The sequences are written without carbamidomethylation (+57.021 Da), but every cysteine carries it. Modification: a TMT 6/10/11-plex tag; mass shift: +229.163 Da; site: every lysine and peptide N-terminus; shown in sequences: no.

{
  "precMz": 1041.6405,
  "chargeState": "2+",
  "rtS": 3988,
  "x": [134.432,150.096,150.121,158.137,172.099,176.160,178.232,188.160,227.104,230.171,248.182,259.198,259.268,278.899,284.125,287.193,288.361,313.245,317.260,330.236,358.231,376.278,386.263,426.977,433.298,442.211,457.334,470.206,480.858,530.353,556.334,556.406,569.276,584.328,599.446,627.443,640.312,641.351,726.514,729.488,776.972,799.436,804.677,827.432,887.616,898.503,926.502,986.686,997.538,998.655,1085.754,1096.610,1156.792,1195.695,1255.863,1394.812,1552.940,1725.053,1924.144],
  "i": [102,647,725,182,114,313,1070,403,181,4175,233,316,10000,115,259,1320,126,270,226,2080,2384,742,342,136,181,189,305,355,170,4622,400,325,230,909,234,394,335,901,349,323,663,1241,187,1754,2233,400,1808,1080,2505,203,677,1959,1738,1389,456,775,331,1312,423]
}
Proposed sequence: GAPEGWVAVVKPGK - very strong
Molecular formula: C89[13C]12H163N20[15N]3O23
Theoretical neutral mass: 2081.2606 Da
Share of listed intensity explained: 67%
Cleavages seen: 12 of 13
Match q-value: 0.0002
Measured neutral mass: 2081.266 Da
Stretches of unproven order: P3-E4
Fragment assignments: 530.353 y3, 230.171 whole tag, 997.538 b8, 358.231 b2, 887.616 y4, 330.236 a2, 1096.610 b9, 926.502 b7, 827.432 b6, 1156.792 y7, 287.193 b1, 1725.053 y12, 799.436 a6, 986.686 y5, 584.328 b4, 641.351 b5, 376.278 y1, 1085.754 y6, 776.972 b11 2+, 1255.863 y8, 556.334 a4, 898.503 a7, 627.443 int(AVVK), 470.206 int(PEGW), 640.312 int(PEGWVA), 1552.940 b11, 556.406 int(VVK), 259.198 a1, 457.334 int(VK), 284.125 int(PEG), 569.276 int(PEGWV), 227.104 int(PE), 433.298 y2

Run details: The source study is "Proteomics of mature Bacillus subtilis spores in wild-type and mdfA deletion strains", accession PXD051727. Organism of origin: Bacillus subtilis PY79. Spores lysed in 8 M urea, reduced with TCEP, alkylated with chloroacetamide, digested with LysC and trypsin, C18 desalted, TMT10plex labelled, high-pH reversed-phase fractionated into 8 fractions; nano-UPLC C18 with Orbitrap Fusion Lumos HCD data-dependent acquisition. Sample details: strain: PY79; material: mature spores; extract: high pH reversed-phase peptide fraction; fraction: 7. The protease here was trypsin.